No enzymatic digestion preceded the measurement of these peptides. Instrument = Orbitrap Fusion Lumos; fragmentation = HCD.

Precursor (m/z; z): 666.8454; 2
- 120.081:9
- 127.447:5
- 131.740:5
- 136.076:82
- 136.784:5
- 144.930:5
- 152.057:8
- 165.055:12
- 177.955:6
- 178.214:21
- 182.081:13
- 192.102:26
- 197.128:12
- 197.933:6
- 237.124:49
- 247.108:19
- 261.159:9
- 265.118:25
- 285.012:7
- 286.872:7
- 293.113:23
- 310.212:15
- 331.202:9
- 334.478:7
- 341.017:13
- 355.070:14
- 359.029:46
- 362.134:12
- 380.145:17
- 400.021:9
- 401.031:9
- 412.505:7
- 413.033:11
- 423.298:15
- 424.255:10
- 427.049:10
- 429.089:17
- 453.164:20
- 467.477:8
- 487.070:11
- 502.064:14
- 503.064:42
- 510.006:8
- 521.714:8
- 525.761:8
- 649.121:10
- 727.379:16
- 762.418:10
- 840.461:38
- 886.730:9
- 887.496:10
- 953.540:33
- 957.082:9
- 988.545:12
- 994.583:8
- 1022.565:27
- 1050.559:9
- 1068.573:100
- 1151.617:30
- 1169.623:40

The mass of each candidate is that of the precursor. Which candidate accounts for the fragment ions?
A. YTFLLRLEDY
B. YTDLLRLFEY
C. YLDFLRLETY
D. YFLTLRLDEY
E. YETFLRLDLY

B (YTDLLRLFEY). Matched ions (b and y): 5 for A, 11 for B, 4 for C, 4 for D and 4 for E.

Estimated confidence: very strong
Marked peaks:
m/z 120.08: imm. F
m/z 136.08: imm. Y
m/z 182.08: y1
m/z 237.12: a2
m/z 247.11: b2-H2O
m/z 261.16: LF internal
m/z 265.12: b2
m/z 293.11: y2-H2O
m/z 362.13: b3-H2O
m/z 380.15: b3
m/z 727.38: y5
m/z 762.42: b6
m/z 840.46: y6
m/z 953.54: y7
m/z 1022.57: b8
m/z 1050.56: y8-H2O
m/z 1068.57: y8
m/z 1151.62: b9
m/z 1169.62: y9